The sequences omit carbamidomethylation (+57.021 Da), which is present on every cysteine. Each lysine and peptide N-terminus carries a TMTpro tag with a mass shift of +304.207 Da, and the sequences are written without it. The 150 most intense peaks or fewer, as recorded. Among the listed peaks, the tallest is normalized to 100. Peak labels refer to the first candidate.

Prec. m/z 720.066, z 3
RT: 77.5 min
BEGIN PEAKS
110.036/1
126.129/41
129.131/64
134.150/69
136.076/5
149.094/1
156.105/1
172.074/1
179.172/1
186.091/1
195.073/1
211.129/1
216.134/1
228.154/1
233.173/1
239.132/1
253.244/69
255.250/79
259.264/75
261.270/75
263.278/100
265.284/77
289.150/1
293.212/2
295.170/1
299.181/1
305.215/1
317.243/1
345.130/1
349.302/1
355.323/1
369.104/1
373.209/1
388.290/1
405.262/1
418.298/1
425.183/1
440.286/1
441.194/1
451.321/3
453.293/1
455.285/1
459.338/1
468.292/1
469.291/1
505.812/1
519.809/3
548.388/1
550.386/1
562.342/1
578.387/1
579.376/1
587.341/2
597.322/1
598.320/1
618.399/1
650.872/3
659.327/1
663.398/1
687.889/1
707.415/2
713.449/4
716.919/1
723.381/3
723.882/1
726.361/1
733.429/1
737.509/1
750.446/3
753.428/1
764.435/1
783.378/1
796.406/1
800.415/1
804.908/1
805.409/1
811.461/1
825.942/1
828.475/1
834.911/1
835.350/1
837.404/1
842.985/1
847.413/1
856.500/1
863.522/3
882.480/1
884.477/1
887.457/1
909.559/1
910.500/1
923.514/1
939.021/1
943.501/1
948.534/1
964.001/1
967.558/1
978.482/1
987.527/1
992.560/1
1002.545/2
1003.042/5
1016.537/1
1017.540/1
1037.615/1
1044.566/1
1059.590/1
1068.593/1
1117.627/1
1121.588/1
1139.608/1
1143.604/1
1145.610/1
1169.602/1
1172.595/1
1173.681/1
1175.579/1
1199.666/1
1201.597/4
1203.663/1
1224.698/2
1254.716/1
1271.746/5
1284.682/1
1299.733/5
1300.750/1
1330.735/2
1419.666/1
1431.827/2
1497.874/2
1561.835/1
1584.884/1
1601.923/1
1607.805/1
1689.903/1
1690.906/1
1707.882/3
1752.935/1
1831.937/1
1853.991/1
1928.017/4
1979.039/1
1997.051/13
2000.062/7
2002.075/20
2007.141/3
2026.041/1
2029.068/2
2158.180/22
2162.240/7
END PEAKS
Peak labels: y_1 = 451.321 | y_2 = 550.386 | y_3 = 713.449 | y_4 = 828.475 | y_5 = 943.501 | y_7(2+) = 716.919 | y_9 = 1690.906 | b_2 = 597.322 | b_3 = 726.361 | b_4 = 783.378 | b_6 = 1330.735 | b_7(2+) = 723.381 | b_8(2+) = 804.908 | b_9 = 1707.882 | y_4-NH3 = 811.461 | b_8-NH3(2+) = 796.406 | a_1 = 440.286 | prec = 2158.180 | Y immonium = 136.076 | tag ion = 305.215 | tag reporter = 126.129 | tag reporter = 129.131 | tag reporter = 134.150 | b_2 isotope = 598.320 | b_7(2+) isotope = 723.882 | b_8(2+) isotope = 805.409
ID: YEEGKDDYVK (90%)
Modifications: only the fixed ones | Formula: C79[13C]21H155N15[15N]6O30 | Share of listed intensity explained: 27% | Bond coverage: 9 of 9 | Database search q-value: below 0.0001 | Precursor neutral mass: 2157.176 Da

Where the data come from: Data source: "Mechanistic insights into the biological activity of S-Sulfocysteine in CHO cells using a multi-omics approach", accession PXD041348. The sample material stems from Cricetulus griseus. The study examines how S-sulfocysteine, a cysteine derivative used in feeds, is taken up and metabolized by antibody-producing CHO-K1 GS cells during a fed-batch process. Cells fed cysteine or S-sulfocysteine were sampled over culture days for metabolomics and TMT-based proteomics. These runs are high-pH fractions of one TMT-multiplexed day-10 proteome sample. Proteolysis was carried out with trypsin. Measured on timsTOF Pro.